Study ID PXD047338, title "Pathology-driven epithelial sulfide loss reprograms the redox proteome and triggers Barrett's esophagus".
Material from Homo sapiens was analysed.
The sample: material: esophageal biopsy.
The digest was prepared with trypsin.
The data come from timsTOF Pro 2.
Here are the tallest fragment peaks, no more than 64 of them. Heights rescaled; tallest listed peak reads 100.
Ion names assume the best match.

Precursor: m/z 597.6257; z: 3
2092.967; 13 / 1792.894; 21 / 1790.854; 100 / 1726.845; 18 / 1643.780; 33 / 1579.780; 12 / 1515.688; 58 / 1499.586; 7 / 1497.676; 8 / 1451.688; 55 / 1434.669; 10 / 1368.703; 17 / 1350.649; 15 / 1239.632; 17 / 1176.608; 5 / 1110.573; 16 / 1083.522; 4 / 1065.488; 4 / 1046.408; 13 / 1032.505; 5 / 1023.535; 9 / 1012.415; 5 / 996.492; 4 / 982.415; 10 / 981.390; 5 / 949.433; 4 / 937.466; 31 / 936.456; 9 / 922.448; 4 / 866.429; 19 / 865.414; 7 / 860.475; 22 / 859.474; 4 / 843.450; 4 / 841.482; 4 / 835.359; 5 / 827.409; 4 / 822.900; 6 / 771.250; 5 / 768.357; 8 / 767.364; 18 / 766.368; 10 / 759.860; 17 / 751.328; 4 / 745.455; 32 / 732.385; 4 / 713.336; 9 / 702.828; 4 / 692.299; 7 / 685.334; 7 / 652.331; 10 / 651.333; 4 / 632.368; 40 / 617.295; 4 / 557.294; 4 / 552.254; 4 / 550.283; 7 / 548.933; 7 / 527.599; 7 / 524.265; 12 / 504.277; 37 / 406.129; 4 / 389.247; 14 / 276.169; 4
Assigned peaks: y_3+ at 389.247, y_4+ at 504.277, y_5+ at 632.368, y_6+ at 745.455, y_7+ at 860.475, y_8+ at 1023.535, y_9+ at 1110.573, y_10+ at 1239.632, y_12+ at 1515.688, y_13+ at 1643.780, b_2+ at 276.169, b_4+ at 552.254, b_8+ at 1046.408, y_7-NH3+ at 843.450, y_11-H2O+ at 1350.649, y_12-CH4SO+ at 1451.688, y_12-H2O+ at 1497.676, y_13-CH4SO+ at 1579.780, b_8-CH4SO+ at 982.415, precursor+ at 1790.854
Top hit: FKM[Oxidation]EESYDLKDTLR
Reliability: 0.99
Modified residues: oxidation on M3
Formula: C78H123N19O27S
Theoretical neutral mass: 1789.8557 Da
Cleavages seen: 10 of 13
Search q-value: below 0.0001
Organism: Homo sapiens
Neutral mass: 1789.855 Da
Residues whose order the peaks leave open: M3-E4, T12-R14